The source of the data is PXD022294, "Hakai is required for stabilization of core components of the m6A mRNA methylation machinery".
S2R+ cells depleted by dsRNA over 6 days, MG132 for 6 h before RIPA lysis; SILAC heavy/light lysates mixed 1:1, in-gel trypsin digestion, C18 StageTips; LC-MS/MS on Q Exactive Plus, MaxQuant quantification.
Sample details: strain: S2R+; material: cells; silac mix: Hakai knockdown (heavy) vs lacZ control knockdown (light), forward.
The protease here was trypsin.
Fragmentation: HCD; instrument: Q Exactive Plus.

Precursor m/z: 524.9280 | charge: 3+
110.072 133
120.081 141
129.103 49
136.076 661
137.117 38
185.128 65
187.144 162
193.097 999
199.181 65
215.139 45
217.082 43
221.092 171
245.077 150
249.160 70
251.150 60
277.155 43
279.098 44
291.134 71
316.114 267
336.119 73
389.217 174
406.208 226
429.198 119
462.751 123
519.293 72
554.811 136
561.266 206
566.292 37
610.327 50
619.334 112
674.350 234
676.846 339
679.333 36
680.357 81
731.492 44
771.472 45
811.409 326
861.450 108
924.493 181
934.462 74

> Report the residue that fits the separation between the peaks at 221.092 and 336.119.
The gap equals 115.027 and corresponds to aspartate (D), which has a residue mass of 115.027.

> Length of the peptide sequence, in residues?
The peptide is 14 residues long.

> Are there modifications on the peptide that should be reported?
Modified: yes (a heavy SILAC label on R14).

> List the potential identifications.
GYDEAIIHLGDFGR(+10.01)
Est. probability: 0.99

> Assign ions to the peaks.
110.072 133 imm(H)
120.081 141 imm(F)
129.103 49 ?
136.076 661 imm(Y)
137.117 38 ?
185.128 65 y1
187.144 162 ?
193.097 999 a2
199.181 65 ?
215.139 45 ?
217.082 43 internal DE-CO
221.092 171 b2
245.077 150 internal DE
249.160 70 ?
251.150 60 internal IH
277.155 43 ?
279.098 44 internal YD
291.134 71 ?
316.114 267 internal DEA
336.119 73 b3
389.217 174 y3
406.208 226 y7++
429.198 119 internal DEAI
462.751 123 y8++
519.293 72 y9++
554.811 136 y10++
561.266 206 y5
566.292 37 ?
610.327 50 y11-H2O++
619.334 112 y11++
674.350 234 y6
676.846 339 y12++
679.333 36 ?
680.357 81 ?
731.492 44 ?
771.472 45 ?
811.409 326 y7
861.450 108 ?
924.493 181 y8
934.462 74 ?